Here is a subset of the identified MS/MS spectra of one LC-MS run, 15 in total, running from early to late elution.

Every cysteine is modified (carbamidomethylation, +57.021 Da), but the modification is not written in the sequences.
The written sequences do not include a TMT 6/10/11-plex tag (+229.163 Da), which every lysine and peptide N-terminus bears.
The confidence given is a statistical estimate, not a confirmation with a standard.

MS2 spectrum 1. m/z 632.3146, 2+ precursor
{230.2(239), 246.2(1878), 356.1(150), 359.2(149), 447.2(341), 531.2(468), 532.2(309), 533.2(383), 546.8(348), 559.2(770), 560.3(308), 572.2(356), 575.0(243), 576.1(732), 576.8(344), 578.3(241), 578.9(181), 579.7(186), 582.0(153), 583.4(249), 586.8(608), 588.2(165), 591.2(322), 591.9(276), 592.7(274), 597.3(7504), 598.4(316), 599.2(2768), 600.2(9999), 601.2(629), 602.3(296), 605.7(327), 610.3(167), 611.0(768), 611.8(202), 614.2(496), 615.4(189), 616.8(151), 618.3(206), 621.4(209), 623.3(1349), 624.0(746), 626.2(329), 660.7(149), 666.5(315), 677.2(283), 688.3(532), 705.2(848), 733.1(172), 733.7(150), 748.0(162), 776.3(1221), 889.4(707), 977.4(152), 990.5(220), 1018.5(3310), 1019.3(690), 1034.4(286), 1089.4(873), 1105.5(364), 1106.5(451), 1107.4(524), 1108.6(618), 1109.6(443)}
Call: GCEEALEAR [confident, 99%]
Precursor mass error: +1.5 ppm | Cleavages seen: 7 of 8 | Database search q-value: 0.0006 | Stretches of unproven order: G1-C2
Peaks accounted for:
m/z 246.2: y2
m/z 447.2: b2
m/z 559.2: y5
m/z 560.3: y5 13C
m/z 576.1: b3
m/z 623.3: prec-H2O²⁺
m/z 677.2: a4
m/z 688.3: y6
m/z 705.2: b4
m/z 776.3: b5
m/z 889.4: b6
m/z 1018.5: b7
m/z 1019.3: b7 13C
m/z 1089.4: b8

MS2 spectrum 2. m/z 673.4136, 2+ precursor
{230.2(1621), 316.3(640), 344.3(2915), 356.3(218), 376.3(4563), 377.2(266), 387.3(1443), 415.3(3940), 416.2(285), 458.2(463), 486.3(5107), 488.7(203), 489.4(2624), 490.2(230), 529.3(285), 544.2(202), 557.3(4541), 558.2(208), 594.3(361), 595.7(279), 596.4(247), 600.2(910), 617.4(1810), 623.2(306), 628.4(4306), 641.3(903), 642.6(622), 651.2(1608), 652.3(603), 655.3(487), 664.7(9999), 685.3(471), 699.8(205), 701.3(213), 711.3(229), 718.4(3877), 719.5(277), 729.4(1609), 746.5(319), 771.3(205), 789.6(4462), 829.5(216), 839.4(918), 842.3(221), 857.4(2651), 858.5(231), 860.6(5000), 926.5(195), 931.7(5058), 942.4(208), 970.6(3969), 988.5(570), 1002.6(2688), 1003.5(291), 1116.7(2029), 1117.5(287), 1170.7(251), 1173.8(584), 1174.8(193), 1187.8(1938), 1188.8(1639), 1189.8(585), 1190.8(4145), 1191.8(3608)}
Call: NAAAATQIK [confident, 99%]
Precursor mass error: -0.3 ppm | Cleavages seen: 8 of 8 | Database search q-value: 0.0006 | Stretches of unproven order: none
Peaks accounted for:
m/z 316.3: a1
m/z 344.3: b1
m/z 376.3: y1
m/z 377.2: y1 13C
m/z 387.3: a2
m/z 415.3: b2
m/z 416.2: b2 13C
m/z 458.2: a3
m/z 486.3: b3
m/z 489.4: y2
m/z 490.2: y2 13C
m/z 529.3: a4
m/z 557.3: b4
m/z 558.2: b4 13C
m/z 617.4: y3
m/z 628.4: b5
m/z 664.7: prec-H2O²⁺
m/z 718.4: y4
m/z 719.5: y4 13C
m/z 729.4: b6
m/z 789.6: y5
m/z 829.5: a7
m/z 839.4: b7-H2O
m/z 857.4: b7
m/z 858.5: b7 13C
m/z 860.6: y6
m/z 931.7: y7
m/z 970.6: b8
m/z 1002.6: y8
m/z 1003.5: y8 13C

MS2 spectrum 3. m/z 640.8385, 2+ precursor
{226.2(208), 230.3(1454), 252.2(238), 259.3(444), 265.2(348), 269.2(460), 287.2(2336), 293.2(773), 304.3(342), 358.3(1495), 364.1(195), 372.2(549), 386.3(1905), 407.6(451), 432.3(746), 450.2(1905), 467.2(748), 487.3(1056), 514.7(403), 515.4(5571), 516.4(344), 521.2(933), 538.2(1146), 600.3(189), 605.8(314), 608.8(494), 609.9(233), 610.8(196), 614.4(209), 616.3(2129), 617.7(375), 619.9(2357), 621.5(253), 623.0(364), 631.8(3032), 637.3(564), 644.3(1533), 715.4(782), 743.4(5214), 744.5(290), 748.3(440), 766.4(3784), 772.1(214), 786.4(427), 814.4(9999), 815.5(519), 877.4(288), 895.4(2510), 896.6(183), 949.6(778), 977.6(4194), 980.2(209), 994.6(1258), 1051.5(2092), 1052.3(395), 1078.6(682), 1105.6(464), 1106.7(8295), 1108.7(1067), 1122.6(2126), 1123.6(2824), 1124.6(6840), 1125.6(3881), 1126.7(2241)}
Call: GVEEVAYER [confident, 99%]
Precursor mass error: +1.0 ppm | Cleavages seen: 8 of 8 | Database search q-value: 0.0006 | Stretches of unproven order: none
Peaks accounted for:
m/z 259.3: a1
m/z 287.2: b1
m/z 304.3: y2
m/z 358.3: a2
m/z 386.3: b2
m/z 450.2: y3-NH3
m/z 467.2: y3
m/z 487.3: a3
m/z 515.4: b3
m/z 516.4: b3 13C
m/z 521.2: y4-NH3
m/z 538.2: y4
m/z 631.8: prec-H2O²⁺
m/z 637.3: y5
m/z 644.3: b4
m/z 743.4: b5
m/z 744.5: b5 13C
m/z 748.3: y6-H2O
m/z 766.4: y6
m/z 814.4: b6
m/z 815.5: b6 13C
m/z 877.4: y7-H2O
m/z 895.4: y7
m/z 896.6: y7 13C
m/z 949.6: a7
m/z 977.6: b7
m/z 994.6: y8
m/z 1078.6: a8
m/z 1106.7: b8

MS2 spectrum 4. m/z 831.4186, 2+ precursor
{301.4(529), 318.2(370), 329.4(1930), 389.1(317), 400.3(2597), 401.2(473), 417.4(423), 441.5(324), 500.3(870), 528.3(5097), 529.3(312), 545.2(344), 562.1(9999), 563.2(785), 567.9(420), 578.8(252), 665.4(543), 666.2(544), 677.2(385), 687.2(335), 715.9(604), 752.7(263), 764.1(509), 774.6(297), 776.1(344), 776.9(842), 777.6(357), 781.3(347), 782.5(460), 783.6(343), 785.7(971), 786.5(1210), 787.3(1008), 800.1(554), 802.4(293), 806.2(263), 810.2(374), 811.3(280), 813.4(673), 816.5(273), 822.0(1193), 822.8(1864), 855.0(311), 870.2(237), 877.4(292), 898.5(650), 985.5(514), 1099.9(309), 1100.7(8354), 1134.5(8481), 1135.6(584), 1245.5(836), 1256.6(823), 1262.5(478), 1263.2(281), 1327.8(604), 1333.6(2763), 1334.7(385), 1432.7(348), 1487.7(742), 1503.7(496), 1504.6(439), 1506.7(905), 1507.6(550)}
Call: VAQPCLSDGVACR [confident, 99%]
Precursor mass error: -0.1 ppm | Cleavages seen: 10 of 12 | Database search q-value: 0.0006 | Stretches of unproven order: P4-C5, G9-V10
Peaks accounted for:
m/z 301.4: a1
m/z 318.2: y2-NH3
m/z 329.4: b1
m/z 400.3: b2
m/z 401.2: b2 13C
m/z 500.3: a3
m/z 528.3: b3
m/z 529.3: b3 13C
m/z 562.1: y5
m/z 563.2: y5 13C
m/z 567.9: y10²⁺
m/z 877.4: y8
m/z 898.5: b6
m/z 985.5: b7
m/z 1100.7: b8
m/z 1134.5: y10
m/z 1135.6: y10 13C
m/z 1245.5: y11-NH3
m/z 1256.6: b10
m/z 1262.5: y11
m/z 1327.8: b11
m/z 1333.6: y12
m/z 1334.7: y12 13C
m/z 1487.7: b12

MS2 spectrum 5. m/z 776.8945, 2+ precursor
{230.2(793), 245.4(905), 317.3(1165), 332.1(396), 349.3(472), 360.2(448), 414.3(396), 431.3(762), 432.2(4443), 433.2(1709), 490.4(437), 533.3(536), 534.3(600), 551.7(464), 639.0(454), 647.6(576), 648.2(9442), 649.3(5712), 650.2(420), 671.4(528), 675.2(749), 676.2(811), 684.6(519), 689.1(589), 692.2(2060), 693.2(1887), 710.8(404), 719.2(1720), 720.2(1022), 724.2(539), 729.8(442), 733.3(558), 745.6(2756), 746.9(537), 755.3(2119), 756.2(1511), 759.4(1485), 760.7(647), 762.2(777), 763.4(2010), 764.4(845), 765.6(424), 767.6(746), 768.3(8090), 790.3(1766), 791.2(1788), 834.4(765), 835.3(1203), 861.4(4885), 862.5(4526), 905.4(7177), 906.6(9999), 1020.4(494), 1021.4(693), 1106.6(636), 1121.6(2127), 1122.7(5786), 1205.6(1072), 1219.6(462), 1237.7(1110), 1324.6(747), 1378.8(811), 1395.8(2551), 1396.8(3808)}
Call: SDTDAAAPFVSSR [confident, 99%]
Precursor mass error: +0.8 ppm | Cleavages seen: 9 of 12 | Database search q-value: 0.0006 | Stretches of unproven order: P8-V10
Peaks accounted for:
m/z 317.3: b1
m/z 332.1: y3-NH3
m/z 349.3: y3
m/z 414.3: b2-H2O
m/z 432.2: b2
m/z 433.2: b2 13C
m/z 533.3: b3
m/z 648.2: b4
m/z 675.2: y6-NH3
m/z 692.2: y6
m/z 719.2: b5
m/z 720.2: b5 13C
m/z 763.4: y7
m/z 764.4: y7 13C
m/z 768.3: prec-H2O²⁺
m/z 790.3: b6
m/z 834.4: y8
m/z 861.4: b7
m/z 905.4: y9
m/z 1020.4: y10
m/z 1121.6: y11
m/z 1219.6: y12-NH3
m/z 1378.8: b12

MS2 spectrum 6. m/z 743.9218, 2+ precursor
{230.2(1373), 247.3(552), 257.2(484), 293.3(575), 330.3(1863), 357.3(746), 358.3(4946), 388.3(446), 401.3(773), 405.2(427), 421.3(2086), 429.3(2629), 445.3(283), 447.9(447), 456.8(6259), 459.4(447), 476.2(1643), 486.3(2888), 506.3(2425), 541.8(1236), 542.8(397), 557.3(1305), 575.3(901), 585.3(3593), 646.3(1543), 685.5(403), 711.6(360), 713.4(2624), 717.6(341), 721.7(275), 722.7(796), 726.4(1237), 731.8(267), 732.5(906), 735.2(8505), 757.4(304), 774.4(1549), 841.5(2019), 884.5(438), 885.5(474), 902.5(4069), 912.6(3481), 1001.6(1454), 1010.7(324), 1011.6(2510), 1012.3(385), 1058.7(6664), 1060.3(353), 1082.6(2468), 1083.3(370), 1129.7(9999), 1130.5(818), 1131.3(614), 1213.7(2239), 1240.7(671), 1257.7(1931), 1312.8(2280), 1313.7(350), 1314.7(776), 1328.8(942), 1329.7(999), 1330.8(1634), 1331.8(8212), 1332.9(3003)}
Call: QAGVQQAVAMVR [confident, 99%]
Precursor mass error: +0.1 ppm | Cleavages seen: 11 of 11 | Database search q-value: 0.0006 | Stretches of unproven order: none
Peaks accounted for:
m/z 257.2: y2-NH3
m/z 330.3: a1
m/z 358.3: b1
m/z 388.3: y3-NH3
m/z 401.3: a2
m/z 405.2: y3
m/z 429.3: b2
m/z 459.4: y4-NH3
m/z 476.2: y4
m/z 486.3: b3
m/z 557.3: a4 or y5-H2O
m/z 575.3: y5
m/z 585.3: b4
m/z 646.3: y6
m/z 685.5: a5
m/z 713.4: b5
m/z 735.2: prec-H2O²⁺
m/z 757.4: y7-NH3
m/z 774.4: y7
m/z 841.5: b6
m/z 885.5: y8-NH3
m/z 902.5: y8
m/z 912.6: b7
m/z 1001.6: y9
m/z 1011.6: b8
m/z 1058.7: y10
m/z 1082.6: b9
m/z 1129.7: y11
m/z 1130.5: y11 13C
m/z 1213.7: b10
m/z 1312.8: b11
m/z 1313.7: b11 13C

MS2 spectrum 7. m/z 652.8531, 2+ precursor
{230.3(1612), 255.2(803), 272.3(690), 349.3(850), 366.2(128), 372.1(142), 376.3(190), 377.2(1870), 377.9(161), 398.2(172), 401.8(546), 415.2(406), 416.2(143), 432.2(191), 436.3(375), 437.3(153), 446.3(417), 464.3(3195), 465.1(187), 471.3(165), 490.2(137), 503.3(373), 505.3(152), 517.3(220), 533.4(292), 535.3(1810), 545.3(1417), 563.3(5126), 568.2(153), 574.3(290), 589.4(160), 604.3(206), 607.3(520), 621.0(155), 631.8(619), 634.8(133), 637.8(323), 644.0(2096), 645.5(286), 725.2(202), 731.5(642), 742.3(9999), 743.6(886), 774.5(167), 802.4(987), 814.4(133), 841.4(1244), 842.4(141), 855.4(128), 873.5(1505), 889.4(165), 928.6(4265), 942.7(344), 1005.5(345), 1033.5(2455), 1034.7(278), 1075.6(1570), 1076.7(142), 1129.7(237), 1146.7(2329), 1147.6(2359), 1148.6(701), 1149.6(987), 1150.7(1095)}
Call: FSVPAAACPR [confident, 99%]
Precursor mass error: +0.5 ppm | Cleavages seen: 8 of 9 | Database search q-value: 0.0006 | Stretches of unproven order: P9-R10
Peaks accounted for:
m/z 255.2: y2-NH3
m/z 272.3: y2
m/z 349.3: a1
m/z 377.2: b1
m/z 415.2: y3-NH3
m/z 416.2: y3-NH3 13C
m/z 432.2: y3
m/z 436.3: a2
m/z 446.3: b2-H2O
m/z 464.3: b2
m/z 465.1: b2 13C
m/z 503.3: y4
m/z 535.3: a3
m/z 545.3: b3-H2O
m/z 563.3: b3
m/z 574.3: y5
m/z 644.0: prec-H2O²⁺
m/z 645.5: y6
m/z 731.5: b5
m/z 742.3: y7
m/z 802.4: b6
m/z 841.4: y8
m/z 842.4: y8 13C
m/z 873.5: b7
m/z 928.6: y9
m/z 1005.5: a8
m/z 1033.5: b8
m/z 1034.7: b8 13C

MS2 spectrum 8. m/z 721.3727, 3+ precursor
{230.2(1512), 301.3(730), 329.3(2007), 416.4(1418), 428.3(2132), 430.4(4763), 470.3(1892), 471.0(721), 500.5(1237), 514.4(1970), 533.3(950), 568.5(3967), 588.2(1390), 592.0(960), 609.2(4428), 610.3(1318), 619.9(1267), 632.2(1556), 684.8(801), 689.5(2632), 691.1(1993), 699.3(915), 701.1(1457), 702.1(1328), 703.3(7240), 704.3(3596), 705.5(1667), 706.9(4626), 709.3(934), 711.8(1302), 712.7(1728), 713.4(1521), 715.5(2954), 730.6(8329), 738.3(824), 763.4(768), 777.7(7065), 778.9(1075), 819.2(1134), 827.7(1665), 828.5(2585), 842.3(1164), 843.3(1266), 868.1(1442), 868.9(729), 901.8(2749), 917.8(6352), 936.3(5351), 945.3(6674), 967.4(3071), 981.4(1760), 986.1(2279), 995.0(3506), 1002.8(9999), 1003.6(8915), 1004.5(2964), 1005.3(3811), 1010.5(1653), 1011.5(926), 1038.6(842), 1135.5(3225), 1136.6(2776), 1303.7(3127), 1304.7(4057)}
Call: VVCDRPAPGGWETFSVR [confident, 99%]
Precursor mass error: +1.0 ppm | Cleavages seen: 14 of 16 | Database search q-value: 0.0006 | Stretches of unproven order: P6-A7, V16-R17
Peaks accounted for:
m/z 301.3: a1
m/z 329.3: b1
m/z 428.3: b2
m/z 430.4: b5²⁺
m/z 514.4: b7²⁺
m/z 568.5: y10²⁺
m/z 588.2: b3
m/z 609.2: y5
m/z 610.3: y5 13C
m/z 619.9: b10²⁺
m/z 703.3: b4
m/z 704.3: b4 13C
m/z 712.7: b11²⁺
m/z 715.5: prec-H2O³⁺
m/z 730.6: y13²⁺
m/z 738.3: y6
m/z 777.7: b12²⁺
m/z 778.9: y14-H2O²⁺
m/z 827.7: b13²⁺
m/z 842.3: b5-NH3
m/z 868.1: y15²⁺
m/z 901.8: b14²⁺
m/z 917.8: y16²⁺
m/z 945.3: b15²⁺
m/z 981.4: y8
m/z 1010.5: b7-NH3
m/z 1011.5: b7-NH3 13C
m/z 1038.6: y9
m/z 1135.5: y10
m/z 1136.6: y10 13C
m/z 1303.7: y12

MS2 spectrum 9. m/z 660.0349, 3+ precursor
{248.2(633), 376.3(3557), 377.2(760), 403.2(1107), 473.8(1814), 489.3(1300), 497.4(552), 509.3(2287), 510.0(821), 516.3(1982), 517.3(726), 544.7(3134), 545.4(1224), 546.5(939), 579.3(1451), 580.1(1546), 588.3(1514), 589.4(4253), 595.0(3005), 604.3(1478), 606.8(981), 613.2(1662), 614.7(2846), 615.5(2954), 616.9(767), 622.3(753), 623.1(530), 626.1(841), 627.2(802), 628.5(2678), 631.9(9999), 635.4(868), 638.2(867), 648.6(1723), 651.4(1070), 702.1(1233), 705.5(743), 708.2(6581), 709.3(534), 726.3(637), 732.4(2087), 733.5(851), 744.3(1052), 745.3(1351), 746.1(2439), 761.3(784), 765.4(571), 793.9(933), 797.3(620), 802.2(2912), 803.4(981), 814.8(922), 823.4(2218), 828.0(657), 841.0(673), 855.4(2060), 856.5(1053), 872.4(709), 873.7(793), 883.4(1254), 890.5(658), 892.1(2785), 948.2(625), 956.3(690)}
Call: ASSSLAEAAASAQDIK [confident, 99%]
Precursor mass error: +2.2 ppm | Cleavages seen: 9 of 15 | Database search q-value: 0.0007 | Stretches of unproven order: A1-A6, E7-A8
Peaks accounted for:
m/z 376.3: y1
m/z 377.2: y1 13C
m/z 473.8: b8²⁺
m/z 489.3: y2
m/z 509.3: b9²⁺
m/z 544.7: b10²⁺
m/z 579.3: b11-H2O²⁺
m/z 588.3: b11²⁺
m/z 604.3: y3
m/z 616.9: y10²⁺
m/z 732.4: y4
m/z 733.5: y4 13C
m/z 745.3: b14²⁺
m/z 802.2: b15²⁺
m/z 872.4: y6-H2O
m/z 890.5: y6

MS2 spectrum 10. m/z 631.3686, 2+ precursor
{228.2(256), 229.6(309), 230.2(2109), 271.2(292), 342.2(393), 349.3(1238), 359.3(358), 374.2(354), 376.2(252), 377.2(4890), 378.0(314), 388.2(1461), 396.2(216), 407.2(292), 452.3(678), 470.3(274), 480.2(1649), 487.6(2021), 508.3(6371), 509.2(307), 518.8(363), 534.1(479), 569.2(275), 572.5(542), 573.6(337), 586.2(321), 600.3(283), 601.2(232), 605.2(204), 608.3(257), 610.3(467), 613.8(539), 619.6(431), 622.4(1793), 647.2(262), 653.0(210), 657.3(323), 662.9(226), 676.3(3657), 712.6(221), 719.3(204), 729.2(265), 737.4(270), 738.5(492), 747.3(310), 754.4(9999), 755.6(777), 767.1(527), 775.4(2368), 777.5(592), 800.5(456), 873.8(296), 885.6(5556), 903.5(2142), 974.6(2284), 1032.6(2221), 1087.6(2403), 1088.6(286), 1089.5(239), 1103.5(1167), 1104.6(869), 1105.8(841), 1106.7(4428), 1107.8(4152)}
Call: FMPAVQALR [confident, 99%]
Precursor mass error: +0.9 ppm | Cleavages seen: 8 of 8 | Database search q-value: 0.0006 | Stretches of unproven order: none
Peaks accounted for:
m/z 271.2: y2-NH3
m/z 342.2: y3-NH3
m/z 349.3: a1
m/z 359.3: y3
m/z 377.2: b1
m/z 470.3: y4-NH3
m/z 480.2: a2
m/z 508.3: b2
m/z 509.2: b2 13C
m/z 605.2: b3
m/z 622.4: prec-H2O²⁺
m/z 657.3: y6
m/z 676.3: b4
m/z 737.4: y7-NH3
m/z 754.4: y7
m/z 775.4: b5
m/z 885.6: y8
m/z 903.5: b6
m/z 974.6: b7
m/z 1087.6: b8
m/z 1088.6: b8 13C

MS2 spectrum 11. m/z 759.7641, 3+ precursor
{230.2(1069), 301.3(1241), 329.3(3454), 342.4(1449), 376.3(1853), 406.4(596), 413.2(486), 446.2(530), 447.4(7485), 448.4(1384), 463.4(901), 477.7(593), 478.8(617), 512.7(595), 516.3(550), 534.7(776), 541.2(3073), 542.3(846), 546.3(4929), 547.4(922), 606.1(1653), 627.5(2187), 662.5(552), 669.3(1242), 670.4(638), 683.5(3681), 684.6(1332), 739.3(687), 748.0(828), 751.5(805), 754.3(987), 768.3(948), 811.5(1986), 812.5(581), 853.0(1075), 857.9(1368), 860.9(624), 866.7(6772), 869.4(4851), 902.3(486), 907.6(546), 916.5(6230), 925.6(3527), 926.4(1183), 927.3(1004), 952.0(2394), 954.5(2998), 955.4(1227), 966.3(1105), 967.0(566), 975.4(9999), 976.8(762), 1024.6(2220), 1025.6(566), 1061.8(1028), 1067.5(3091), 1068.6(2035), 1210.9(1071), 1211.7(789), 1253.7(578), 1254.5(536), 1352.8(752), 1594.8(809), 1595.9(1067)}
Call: VPDGAVGEIWVNGAHVAK [confident, 99%]
Precursor mass error: +1.0 ppm | Cleavages seen: 14 of 17 | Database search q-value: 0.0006 | Stretches of unproven order: P2-D3, G4-A5, G13-A14
Peaks accounted for:
m/z 329.3: b1
m/z 342.4: y4²⁺
m/z 376.3: y1
m/z 406.4: y6²⁺
m/z 413.2: b7²⁺
m/z 447.4: y2
m/z 448.4: y2 13C
m/z 463.4: y7²⁺
m/z 477.7: b8²⁺
m/z 512.7: y8²⁺
m/z 541.2: b3
m/z 542.3: b3 13C
m/z 546.3: y3
m/z 547.4: y3 13C
m/z 606.1: y9²⁺
m/z 627.5: b10²⁺
m/z 662.5: y10²⁺
m/z 669.3: b5
m/z 670.4: b5 13C
m/z 683.5: y4
m/z 684.6: y4 13C
m/z 768.3: b6
m/z 811.5: y6
m/z 812.5: y6 13C
m/z 857.9: b15-NH3²⁺ or b15-H2O²⁺
m/z 866.7: b15²⁺
m/z 869.4: y15²⁺
m/z 916.5: b16²⁺
m/z 925.6: y7
m/z 952.0: b17²⁺
m/z 954.5: b8
m/z 955.4: b8 13C
m/z 975.4: y17²⁺
m/z 1024.6: y8
m/z 1025.6: y8 13C
m/z 1067.5: b9
m/z 1068.6: b9 13C
m/z 1253.7: b10
m/z 1254.5: b10 13C
m/z 1352.8: b11
m/z 1594.8: b14

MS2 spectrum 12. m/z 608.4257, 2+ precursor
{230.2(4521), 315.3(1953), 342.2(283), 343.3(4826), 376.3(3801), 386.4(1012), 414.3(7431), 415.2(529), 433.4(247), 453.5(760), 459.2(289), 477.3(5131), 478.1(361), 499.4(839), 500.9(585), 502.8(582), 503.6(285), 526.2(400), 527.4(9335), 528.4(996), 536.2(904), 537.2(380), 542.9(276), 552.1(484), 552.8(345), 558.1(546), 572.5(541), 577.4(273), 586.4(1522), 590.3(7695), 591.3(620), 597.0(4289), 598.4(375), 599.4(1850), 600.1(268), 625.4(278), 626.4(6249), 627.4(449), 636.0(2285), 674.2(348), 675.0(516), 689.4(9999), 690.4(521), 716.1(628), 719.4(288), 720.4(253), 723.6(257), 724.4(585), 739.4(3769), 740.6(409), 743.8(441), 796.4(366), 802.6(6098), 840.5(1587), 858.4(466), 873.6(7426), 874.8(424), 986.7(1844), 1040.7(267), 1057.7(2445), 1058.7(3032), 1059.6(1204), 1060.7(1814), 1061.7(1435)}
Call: LAIVLTK [confident, 99%]
Precursor mass error: +0.0 ppm | Cleavages seen: 6 of 6 | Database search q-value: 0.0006 | Stretches of unproven order: none
Peaks accounted for:
m/z 315.3: a1
m/z 343.3: b1
m/z 376.3: y1
m/z 386.4: a2
m/z 414.3: b2
m/z 415.2: b2 13C
m/z 459.2: y2-H2O
m/z 477.3: y2
m/z 478.1: y2 13C
m/z 499.4: a3
m/z 527.4: b3
m/z 528.4: b3 13C
m/z 572.5: y3-H2O
m/z 590.3: y3
m/z 591.3: y3 13C
m/z 598.4: a4
m/z 599.4: prec-H2O²⁺
m/z 626.4: b4
m/z 627.4: b4 13C
m/z 689.4: y4
m/z 690.4: y4 13C
m/z 739.4: b5
m/z 740.6: b5 13C
m/z 802.6: y5
m/z 840.5: b6
m/z 873.6: y6
m/z 874.8: y6 13C

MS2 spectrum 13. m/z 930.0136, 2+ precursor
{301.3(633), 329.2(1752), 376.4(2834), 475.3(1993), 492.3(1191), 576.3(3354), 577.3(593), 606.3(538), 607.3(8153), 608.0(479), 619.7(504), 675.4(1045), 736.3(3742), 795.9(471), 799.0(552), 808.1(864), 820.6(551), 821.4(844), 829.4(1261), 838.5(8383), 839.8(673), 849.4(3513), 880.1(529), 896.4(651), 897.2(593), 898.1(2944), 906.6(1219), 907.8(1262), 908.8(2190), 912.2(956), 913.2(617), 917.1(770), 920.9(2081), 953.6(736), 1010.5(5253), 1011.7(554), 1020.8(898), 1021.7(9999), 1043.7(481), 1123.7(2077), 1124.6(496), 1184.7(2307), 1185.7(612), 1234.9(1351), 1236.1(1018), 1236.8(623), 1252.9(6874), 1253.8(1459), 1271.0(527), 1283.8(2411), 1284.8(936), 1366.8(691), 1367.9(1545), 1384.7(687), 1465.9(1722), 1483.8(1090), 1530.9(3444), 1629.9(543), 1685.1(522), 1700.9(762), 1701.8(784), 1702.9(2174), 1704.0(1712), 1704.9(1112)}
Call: VYDEIGDYVTVK [confident, 99%]
Precursor mass error: -0.2 ppm | Cleavages seen: 11 of 11 | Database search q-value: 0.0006 | Stretches of unproven order: none
Peaks accounted for:
m/z 301.3: a1
m/z 329.2: b1
m/z 376.4: y1
m/z 475.3: y2
m/z 492.3: b2
m/z 576.3: y3
m/z 577.3: y3 13C
m/z 607.3: b3
m/z 675.4: y4
m/z 736.3: b4
m/z 820.6: y5-H2O
m/z 821.4: a5 or y5-NH3
m/z 838.5: y5
m/z 849.4: b5
m/z 906.6: b6
m/z 920.9: prec-H2O²⁺
m/z 953.6: y6
m/z 1010.5: y7
m/z 1011.7: y7 13C
m/z 1021.7: b7
m/z 1123.7: y8
m/z 1124.6: y8 13C
m/z 1184.7: b8
m/z 1185.7: b8 13C
m/z 1234.9: y9-H2O
m/z 1252.9: y9
m/z 1253.8: y9 13C
m/z 1283.8: b9
m/z 1284.8: b9 13C
m/z 1366.8: b10-H2O
m/z 1367.9: y10
m/z 1384.7: b10
m/z 1465.9: b11-H2O
m/z 1483.8: b11
m/z 1530.9: y11

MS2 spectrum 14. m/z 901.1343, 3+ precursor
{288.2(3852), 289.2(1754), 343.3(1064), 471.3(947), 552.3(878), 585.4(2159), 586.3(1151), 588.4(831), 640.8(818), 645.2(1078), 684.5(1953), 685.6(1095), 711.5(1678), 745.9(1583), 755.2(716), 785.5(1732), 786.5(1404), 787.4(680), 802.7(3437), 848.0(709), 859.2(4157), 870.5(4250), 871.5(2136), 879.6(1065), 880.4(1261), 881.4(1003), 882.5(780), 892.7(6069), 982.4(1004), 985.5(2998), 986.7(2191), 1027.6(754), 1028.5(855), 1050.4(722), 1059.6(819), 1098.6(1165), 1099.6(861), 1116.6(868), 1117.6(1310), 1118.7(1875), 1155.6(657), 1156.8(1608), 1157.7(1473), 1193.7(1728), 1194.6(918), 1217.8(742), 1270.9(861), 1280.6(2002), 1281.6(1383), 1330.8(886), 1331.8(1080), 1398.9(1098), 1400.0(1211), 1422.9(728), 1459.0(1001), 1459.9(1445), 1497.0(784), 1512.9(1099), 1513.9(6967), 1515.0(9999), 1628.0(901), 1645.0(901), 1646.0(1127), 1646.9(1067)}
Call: AGGQTCGCTASPLLLDPTSPVLTR [fairly confident, 90%]
Precursor mass error: +1.2 ppm | Cleavages seen: 6 of 23 | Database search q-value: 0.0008 | Stretches of unproven order: A1-A10, P12-L14, P17-S19, P20-R24
Peaks accounted for:
m/z 471.3: y4-NH3
m/z 585.4: y5
m/z 640.8: b11²⁺
m/z 711.5: y13²⁺
m/z 745.9: b13²⁺ or y14-H2O²⁺
m/z 755.2: y14²⁺
m/z 802.7: b14²⁺
m/z 859.2: b15²⁺
m/z 870.5: y8
m/z 871.5: y8 13C
m/z 985.5: y9
m/z 986.7: y9 13C
m/z 1098.6: y10
m/z 1099.6: y10 13C
m/z 1193.7: y11-H2O
m/z 1280.6: b11
m/z 1281.6: b11 13C

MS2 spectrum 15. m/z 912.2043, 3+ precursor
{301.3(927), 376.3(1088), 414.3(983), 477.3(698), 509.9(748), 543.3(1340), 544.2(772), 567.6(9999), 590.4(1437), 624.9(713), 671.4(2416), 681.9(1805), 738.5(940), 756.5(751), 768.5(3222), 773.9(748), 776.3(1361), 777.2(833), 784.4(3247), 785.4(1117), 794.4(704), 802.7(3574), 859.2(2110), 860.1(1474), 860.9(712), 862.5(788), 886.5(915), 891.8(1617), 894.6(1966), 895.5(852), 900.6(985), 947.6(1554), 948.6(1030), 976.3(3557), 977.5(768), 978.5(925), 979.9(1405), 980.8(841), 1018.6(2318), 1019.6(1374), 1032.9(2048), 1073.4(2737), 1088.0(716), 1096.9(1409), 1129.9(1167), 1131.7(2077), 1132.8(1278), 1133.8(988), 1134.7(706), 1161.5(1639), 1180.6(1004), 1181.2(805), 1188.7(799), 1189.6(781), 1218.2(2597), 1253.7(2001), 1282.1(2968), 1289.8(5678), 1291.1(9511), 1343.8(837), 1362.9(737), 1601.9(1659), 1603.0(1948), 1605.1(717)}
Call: ALEQLYALGALNDKGELTK [confident, 99%]
Precursor mass error: +0.9 ppm | Cleavages seen: 17 of 18 | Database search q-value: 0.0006 | Stretches of unproven order: G15-E16
Peaks accounted for:
m/z 301.3: b1
m/z 376.3: y1
m/z 414.3: b2
m/z 477.3: y2
m/z 543.3: b3
m/z 567.6: y6²⁺
m/z 590.4: y3
m/z 624.9: y7²⁺
m/z 671.4: b4
m/z 681.9: y8²⁺
m/z 738.5: y9²⁺
m/z 756.5: a5
m/z 773.9: y10²⁺
m/z 776.3: y5
m/z 777.2: y5 13C
m/z 784.4: b5
m/z 785.4: b5 13C
m/z 802.7: y11²⁺
m/z 859.2: y12²⁺
m/z 894.6: y13²⁺
m/z 947.6: b6
m/z 948.6: b6 13C
m/z 976.3: y14²⁺
m/z 979.9: b14²⁺
m/z 1018.6: b7
m/z 1019.6: b7 13C
m/z 1032.9: y15²⁺
m/z 1073.4: b16²⁺
m/z 1096.9: y16²⁺
m/z 1129.9: b17²⁺
m/z 1131.7: b8
m/z 1132.8: b8 13C
m/z 1161.5: y17²⁺
m/z 1180.6: b18²⁺
m/z 1188.7: b9
m/z 1218.2: y18²⁺
m/z 1362.9: y8
m/z 1601.9: b13
m/z 1603.0: b13 13C

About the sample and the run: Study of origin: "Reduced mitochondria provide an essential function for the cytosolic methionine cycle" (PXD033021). Sample origin: Paratrimastix pyriformis. Experimental condition: material: cells; tmt channels: differential centrifugation subcellular fractions (LOPIT). The sample was digested using trypsin. The spectra come from Orbitrap Fusion, and fragmentation was by CID. Low-resolution MS/MS; allow 0.5 m/z on fragment masses.